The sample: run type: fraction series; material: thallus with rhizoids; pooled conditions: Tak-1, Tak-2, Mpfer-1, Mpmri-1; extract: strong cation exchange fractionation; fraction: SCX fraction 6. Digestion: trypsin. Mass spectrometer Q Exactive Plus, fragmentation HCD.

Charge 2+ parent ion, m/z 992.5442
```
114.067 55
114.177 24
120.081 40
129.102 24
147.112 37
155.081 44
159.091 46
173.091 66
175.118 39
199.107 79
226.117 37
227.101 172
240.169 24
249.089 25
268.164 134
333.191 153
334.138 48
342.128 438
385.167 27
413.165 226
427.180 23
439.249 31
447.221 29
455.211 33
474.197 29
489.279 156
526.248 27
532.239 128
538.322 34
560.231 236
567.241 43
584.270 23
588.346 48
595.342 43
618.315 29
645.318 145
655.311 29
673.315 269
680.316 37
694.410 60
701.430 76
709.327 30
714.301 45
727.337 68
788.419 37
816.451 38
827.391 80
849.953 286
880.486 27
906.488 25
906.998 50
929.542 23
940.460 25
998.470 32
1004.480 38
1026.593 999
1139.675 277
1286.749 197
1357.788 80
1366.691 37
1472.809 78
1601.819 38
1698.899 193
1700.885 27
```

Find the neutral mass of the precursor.
Neutral mass = 2 × (m/z − 1.00728) = 1983.074 Da.

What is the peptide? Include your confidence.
{"ATIPEDAFLPLDLVGVWK": "99%"}

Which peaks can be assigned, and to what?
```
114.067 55 unassigned
114.177 24 unassigned
120.081 40 immonium F
129.102 24 y1-H2O
147.112 37 y1
155.081 44 b2-H2O
159.091 46 immonium W
173.091 66 b2
175.118 39 unassigned
199.107 79 int(PE-CO)
226.117 37 unassigned
227.101 172 int(PE)
240.169 24 unassigned
249.089 25 unassigned
268.164 134 b3-H2O
333.191 153 y2
334.138 48 int(DAF)
342.128 438 int(PED)
385.167 27 unassigned
413.165 226 int(PEDA)
427.180 23 unassigned
439.249 31 int(LPLD)
447.221 29 int(DAFL)
455.211 33 int(IPED)
474.197 29 unassigned
489.279 156 y4
526.248 27 unassigned
532.239 128 unassigned
538.322 34 int(PLDLV)
560.231 236 int(PEDAF)
567.241 43 unassigned
584.270 23 unassigned
588.346 48 y5
595.342 43 int(PLDLVG)
618.315 29 unassigned
645.318 145 unassigned
655.311 29 unassigned
673.315 269 int(PEDAFL)
680.316 37 b7-H2O
694.410 60 unassigned
701.430 76 y6
709.327 30 unassigned
714.301 45 unassigned
727.337 68 unassigned
788.419 37 unassigned
816.451 38 y7
827.391 80 b8-H2O
849.953 286 y15(2+)
880.486 27 unassigned
906.488 25 y16(2+)
906.998 50 unassigned
929.542 23 y8
940.460 25 unassigned
998.470 32 unassigned
1004.480 38 unassigned
1026.593 999 y9
1139.675 277 y10
1286.749 197 y11
1357.788 80 y12
1366.691 37 unassigned
1472.809 78 y13
1601.819 38 unassigned
1698.899 193 y15
1700.885 27 unassigned
```

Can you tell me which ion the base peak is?
It is y9 at m/z 1026.593: the last 9 residues (PLDLVGVWK), charge 1+.

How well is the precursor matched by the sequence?
The expected m/z is 992.5431, making the error +1.1 ppm.

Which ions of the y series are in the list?
y1, y2, y4, y5, y6, y7, y8, y9, y10, y11, y12, y13, y15 and y16.